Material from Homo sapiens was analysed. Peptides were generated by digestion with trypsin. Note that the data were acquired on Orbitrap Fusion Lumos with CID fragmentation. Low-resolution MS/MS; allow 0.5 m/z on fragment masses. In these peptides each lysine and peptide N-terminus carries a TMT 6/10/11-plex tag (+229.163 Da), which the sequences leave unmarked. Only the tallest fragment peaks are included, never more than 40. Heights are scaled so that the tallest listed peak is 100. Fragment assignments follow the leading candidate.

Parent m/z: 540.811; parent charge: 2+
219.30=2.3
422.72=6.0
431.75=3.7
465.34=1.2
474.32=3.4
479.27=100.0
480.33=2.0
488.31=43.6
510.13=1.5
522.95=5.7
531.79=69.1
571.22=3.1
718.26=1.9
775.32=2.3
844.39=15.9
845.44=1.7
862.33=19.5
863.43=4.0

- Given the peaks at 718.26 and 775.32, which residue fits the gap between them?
  That is a gap of 57.06, so it matches glycine (G) (residue mass 57.02).

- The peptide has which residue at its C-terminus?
  Residue: serine (S).

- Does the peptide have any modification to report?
  No, there is none to report.

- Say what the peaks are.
  510.13 is y5; 571.22 is b3; 718.26 is b4; 775.32 is b5; 862.33 is b6; 844.39 is b6-H2O; 531.79 is p-H2O 2+; 845.44 is b6-H2O 13C; 863.43 is b6 13C

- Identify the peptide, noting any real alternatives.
  LLDFGSLS 99%

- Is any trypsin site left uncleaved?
  None.

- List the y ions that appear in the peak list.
  y5.